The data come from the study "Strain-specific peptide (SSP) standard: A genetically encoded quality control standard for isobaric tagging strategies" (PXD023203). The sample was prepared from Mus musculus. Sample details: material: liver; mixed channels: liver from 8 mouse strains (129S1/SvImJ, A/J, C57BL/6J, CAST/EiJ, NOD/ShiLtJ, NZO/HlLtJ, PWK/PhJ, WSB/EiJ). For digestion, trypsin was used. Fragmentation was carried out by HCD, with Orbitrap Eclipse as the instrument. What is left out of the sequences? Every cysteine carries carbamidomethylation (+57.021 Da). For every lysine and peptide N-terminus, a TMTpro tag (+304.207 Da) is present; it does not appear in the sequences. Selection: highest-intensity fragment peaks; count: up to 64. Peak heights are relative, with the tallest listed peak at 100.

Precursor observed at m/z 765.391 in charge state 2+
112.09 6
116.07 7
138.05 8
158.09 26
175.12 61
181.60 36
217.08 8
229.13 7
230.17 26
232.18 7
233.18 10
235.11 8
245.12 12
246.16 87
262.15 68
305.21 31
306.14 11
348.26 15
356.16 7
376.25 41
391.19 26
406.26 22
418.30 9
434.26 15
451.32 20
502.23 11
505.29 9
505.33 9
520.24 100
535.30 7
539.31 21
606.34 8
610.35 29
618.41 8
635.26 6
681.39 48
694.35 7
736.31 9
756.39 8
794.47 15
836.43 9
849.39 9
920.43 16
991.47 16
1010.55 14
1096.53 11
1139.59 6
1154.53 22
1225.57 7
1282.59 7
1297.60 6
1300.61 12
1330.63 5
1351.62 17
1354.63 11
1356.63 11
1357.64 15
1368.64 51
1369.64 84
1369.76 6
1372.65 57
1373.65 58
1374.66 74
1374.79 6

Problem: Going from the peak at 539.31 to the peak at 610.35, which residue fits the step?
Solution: The gap is 71.04, which matches alanine (A), residue mass 71.04.

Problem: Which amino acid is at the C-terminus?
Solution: Residue: arginine (R).

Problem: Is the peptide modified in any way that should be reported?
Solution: None.

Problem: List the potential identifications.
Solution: AYAALTDEESR (near certain)

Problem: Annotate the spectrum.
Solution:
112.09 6 Imm-R-NH3
116.07 7 n/a
138.05 8 n/a
158.09 26 y1-NH3
175.12 61 y1
181.60 36 n/a
217.08 8 TD internal
229.13 7 n/a
230.17 26 n/a
232.18 7 n/a
233.18 10 n/a
235.11 8 YA internal
245.12 12 y2-NH3
246.16 87 n/a
262.15 68 y2
305.21 31 whole tag
306.14 11 YAA internal
348.26 15 a1
356.16 7 n/a
376.25 41 b1
391.19 26 y3
406.26 22 n/a
418.30 9 n/a
434.26 15 n/a
451.32 20 n/a
502.23 11 y4-H2O
505.29 9 n/a
505.33 9 n/a
520.24 100 y4
535.30 7 n/a
539.31 21 b2
606.34 8 n/a
610.35 29 b3
618.41 8 n/a
635.26 6 y5
681.39 48 b4
694.35 7 n/a
736.31 9 y6
756.39 8 p-H2O^2
794.47 15 b5
836.43 9 n/a
849.39 9 y7
920.43 16 y8
991.47 16 y9
1010.55 14 b7
1096.53 11 n/a
1139.59 6 b8
1154.53 22 y10
1225.57 7 n/a
1282.59 7 n/a
1297.60 6 n/a
1300.61 12 n/a
1330.63 5 n/a
1351.62 17 n/a
1354.63 11 n/a
1356.63 11 n/a
1357.64 15 n/a
1368.64 51 n/a
1369.64 84 n/a
1369.76 6 n/a
1372.65 57 n/a
1373.65 58 n/a
1374.66 74 n/a
1374.79 6 n/a

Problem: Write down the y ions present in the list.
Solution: y1, y2, y3, y4, y5, y6, y7, y8, y9 and y10.

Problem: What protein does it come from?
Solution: Translocation protein SEC63 homolog (Sec63, Q8VHE0), residues 148 to 158.

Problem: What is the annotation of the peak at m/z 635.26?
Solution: The peak at m/z 635.26 belongs to y5, i.e. the last 5 residues (DEESR), charge 1+.

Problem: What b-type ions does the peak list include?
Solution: b1, b2, b3, b4, b5, b7 and b8.